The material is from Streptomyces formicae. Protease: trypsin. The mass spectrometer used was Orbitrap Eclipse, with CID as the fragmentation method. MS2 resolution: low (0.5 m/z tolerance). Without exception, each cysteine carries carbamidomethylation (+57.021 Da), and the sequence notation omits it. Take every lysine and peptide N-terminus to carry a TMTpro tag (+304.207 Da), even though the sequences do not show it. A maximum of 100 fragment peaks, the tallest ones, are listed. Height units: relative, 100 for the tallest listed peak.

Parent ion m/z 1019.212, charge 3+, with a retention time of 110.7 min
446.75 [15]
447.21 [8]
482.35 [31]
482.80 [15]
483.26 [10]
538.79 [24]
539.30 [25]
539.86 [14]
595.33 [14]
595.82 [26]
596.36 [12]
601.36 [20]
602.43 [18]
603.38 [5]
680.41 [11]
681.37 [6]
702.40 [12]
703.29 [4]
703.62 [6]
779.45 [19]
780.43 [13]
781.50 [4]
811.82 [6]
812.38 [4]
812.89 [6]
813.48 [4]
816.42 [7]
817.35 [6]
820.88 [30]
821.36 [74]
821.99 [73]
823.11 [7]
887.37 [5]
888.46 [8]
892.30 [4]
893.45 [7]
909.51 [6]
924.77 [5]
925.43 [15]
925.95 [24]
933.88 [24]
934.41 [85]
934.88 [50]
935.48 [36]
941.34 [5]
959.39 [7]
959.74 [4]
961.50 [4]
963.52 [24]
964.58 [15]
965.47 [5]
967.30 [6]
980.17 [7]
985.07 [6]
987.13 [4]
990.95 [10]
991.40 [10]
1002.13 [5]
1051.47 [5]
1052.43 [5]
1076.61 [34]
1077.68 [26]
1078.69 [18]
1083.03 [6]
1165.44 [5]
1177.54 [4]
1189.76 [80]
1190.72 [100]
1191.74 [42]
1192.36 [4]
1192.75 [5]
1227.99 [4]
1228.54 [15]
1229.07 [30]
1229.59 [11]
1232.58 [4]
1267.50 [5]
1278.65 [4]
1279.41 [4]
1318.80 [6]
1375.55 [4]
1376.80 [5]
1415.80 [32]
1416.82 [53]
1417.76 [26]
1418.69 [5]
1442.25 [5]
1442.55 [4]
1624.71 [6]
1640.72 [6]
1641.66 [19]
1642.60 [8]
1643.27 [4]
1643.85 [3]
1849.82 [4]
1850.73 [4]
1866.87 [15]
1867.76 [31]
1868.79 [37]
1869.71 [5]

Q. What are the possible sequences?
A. LFDVLALLPEPPAGSGTDAANTPTEVR - confident

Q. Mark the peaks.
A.
| m/z | ion |
|---|---|
| 446.75 | b5++ |
| 482.35 | b6++ |
| 538.79 | b7++ |
| 595.33 | b8++ |
| 601.36 | y5 |
| 680.41 | b3 |
| 681.37 | b3 13C |
| 702.40 | y6 |
| 703.29 | y6 13C |
| 779.45 | b4 |
| 816.42 | y7 |
| 821.36 | y17++ |
| 887.37 | y8 |
| 925.43 | y19-NH3++ or y19-H2O++ |
| 934.41 | y19++ |
| 963.52 | b6 |
| 964.58 | b6 13C |
| 990.95 | y20++ |
| 1076.61 | b7 |
| 1077.68 | b7 13C |
| 1177.54 | b21++ |
| 1189.76 | b8 |
| 1228.54 | b22++ |
| 1375.55 | y14 |
| 1415.80 | b10 |
| 1640.72 | y17 |
| 1849.82 | y19-NH3 |
| 1850.73 | y19-NH3 13C |
| 1866.87 | y19 |

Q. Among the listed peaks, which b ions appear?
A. b3, b4, b5, b6, b7, b8, b10, b21 and b22.

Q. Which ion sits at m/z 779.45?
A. m/z 779.45 represents b4, namely the first 4 residues (LFDV), charge 1+.

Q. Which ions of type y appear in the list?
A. y5, y6, y7, y8, y14, y17, y19 and y20.